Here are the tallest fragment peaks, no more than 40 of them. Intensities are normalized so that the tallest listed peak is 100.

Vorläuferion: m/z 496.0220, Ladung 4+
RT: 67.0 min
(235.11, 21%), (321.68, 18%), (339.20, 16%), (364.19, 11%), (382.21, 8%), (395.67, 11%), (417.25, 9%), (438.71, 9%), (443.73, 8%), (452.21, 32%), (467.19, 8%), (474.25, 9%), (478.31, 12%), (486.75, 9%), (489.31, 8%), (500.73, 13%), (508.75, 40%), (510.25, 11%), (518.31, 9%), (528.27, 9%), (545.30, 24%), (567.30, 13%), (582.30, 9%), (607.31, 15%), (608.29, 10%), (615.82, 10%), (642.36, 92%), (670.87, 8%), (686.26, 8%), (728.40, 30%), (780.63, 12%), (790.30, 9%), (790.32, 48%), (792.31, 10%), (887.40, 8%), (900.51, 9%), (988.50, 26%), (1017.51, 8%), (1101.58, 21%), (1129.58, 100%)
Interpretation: SNADQHHLLLPIPQIER, probability 0.90
PTMs: none
Mass error: +2.4 ppm
Explained intensity: 53%
Bond coverage: 7 of 16
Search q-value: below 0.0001
Source protein: RagB/SusD domain protein (Fjoh_4433, A5FBI4)
Order not shown by the fragments: S1-H7, P11-I12, I15-R17
Fragment ions: y5(2+) = 321.68, b7(2+) = 395.67, y3 = 417.25, b8(2+) = 452.21, b9(2+) = 508.75, y4 = 545.30, y5 = 642.36, b7 = 790.32, a10 = 1101.58, b10 = 1129.58

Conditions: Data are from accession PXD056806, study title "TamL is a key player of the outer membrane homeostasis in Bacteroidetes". The sample derives from Flavobacterium johnsoniae. Conditions of this sample: medium: CYE medium. Protease for the digest: trypsin. The instrument was timsTOF Pro.